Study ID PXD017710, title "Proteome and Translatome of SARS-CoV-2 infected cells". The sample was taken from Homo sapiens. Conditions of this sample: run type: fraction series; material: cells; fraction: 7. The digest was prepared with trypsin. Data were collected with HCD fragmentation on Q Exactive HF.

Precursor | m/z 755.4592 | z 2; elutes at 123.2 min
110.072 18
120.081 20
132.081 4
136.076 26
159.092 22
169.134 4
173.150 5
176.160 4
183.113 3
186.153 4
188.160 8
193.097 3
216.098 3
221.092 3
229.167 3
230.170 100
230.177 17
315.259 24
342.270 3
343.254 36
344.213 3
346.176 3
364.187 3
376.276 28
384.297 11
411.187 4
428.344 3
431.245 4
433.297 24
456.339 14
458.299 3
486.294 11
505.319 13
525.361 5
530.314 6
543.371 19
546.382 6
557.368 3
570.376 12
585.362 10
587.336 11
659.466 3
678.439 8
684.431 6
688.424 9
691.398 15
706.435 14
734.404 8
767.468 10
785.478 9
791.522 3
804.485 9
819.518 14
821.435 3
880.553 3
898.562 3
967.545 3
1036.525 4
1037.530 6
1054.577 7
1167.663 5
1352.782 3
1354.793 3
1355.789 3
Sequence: (tmt)-IISYLWEK(tmt), firm, 99%
PTMs: a TMT 6/10/11-plex tag on the N-terminus and a TMT 6/10/11-plex tag on K8 | Calculated mass: 1508.9008 Da | Error: +2.0 ppm | Intensity explained: 58% | Cleavages seen: 7 of 7 | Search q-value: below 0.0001 | Measured neutral mass: 1508.904 Da | Residues the ladder does not order: none
Fragment matches:
* 230.17 = cleaved tag
* 343.25 = b1
* 376.28 = y1
* 136.08 = immonium Y
* 315.26 = a1
* 159.09 = immonium W
* 543.37 = b3
* 691.40 = y3
* 456.34 = b2
* 706.44 = b4
* 819.52 = b5
* 505.32 = y2
* 804.49 = y4
* 688.42 = b4-H2O
* 678.44 = a4
* 1054.58 = y6
* 525.36 = b3-H2O
* 1167.66 = y7
* 967.55 = y5
* 428.34 = a2
* 791.52 = a5
* 346.18 = ISY-H2O internal
* 364.19 = ISY internal
Likely also present: (tmt)-NSVGFSSQLYGYALLGK(tmt) (3+), giving b2 431.25, y2 433.30, b3 530.31, y3 546.38, b4 587.34, y4 659.47, b5 734.40, b6 821.44, b8 1036.53, y10 1354.79